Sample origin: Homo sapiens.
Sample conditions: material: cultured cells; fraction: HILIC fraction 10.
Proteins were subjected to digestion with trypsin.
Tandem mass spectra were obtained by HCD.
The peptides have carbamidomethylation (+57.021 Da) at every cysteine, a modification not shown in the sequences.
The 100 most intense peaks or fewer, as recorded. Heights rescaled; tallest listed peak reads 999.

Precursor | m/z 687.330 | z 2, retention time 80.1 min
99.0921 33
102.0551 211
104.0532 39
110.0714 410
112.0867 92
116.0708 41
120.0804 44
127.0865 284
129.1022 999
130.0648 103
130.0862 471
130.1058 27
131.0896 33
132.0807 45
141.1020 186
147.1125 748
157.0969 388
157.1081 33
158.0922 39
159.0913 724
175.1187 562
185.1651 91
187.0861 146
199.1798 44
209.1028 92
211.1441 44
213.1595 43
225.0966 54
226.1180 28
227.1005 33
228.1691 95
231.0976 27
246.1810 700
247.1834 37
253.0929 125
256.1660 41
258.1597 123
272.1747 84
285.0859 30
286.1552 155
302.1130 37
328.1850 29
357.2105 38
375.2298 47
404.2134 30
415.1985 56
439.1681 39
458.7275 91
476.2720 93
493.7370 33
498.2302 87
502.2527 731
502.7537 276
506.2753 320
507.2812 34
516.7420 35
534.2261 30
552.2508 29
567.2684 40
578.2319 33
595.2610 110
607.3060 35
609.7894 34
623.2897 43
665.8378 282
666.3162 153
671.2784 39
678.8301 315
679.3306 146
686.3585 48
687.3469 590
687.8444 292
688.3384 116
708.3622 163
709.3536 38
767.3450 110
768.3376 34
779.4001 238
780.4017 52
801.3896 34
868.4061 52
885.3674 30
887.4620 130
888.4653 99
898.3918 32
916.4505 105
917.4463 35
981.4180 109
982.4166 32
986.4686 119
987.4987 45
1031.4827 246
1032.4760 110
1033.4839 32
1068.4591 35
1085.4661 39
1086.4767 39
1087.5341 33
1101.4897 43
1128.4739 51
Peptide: [Carbamyl]-LWDHATMTEVK
Assignment confidence: 0.99
Alternative assignments: none found
PTMs: carbamylation on the N-terminus | Elemental formula: C60H92N16O19S | Calculated monoisotopic mass: 1372.6445 Da | Explained intensity: 49% | Backbone bonds with an ion: 10 of 10 | From protein: Serine-threonine kinase receptor-associated protein (STRAP, Q9Y3F4) | Residues: 168-178 | Neutral mass: 1372.645 Da
Fragment ions:
a1 129.1022
y1 147.1125
immonium W 159.0913
y2 246.1810
y1-17 130.0862
immonium H 110.0714
b1 157.0969
y9 1031.4827
y7 779.4001
immonium E 102.0551
y6 708.3622
internal-DH 253.0929
b6 767.3450
b4 595.2610
b8-18 981.4180
y8 916.4505
y2-18 228.1691
y4 476.2720
internal-HA 209.1028
y8^2 458.7275
internal-DH-28 225.0966
y7 13C 780.4017
b9 1128.4739
y3 375.2298
a4 567.2684
immonium M 104.0532
y3-18 357.2105
y2 13C 247.1834
internal-WD 302.1130
y8 13C 917.4463
y5 607.3060
y1-17 13C 131.0896
b7 898.3918
b8-18 13C 982.4166
a1 13C 130.1058
internal-TE 231.0976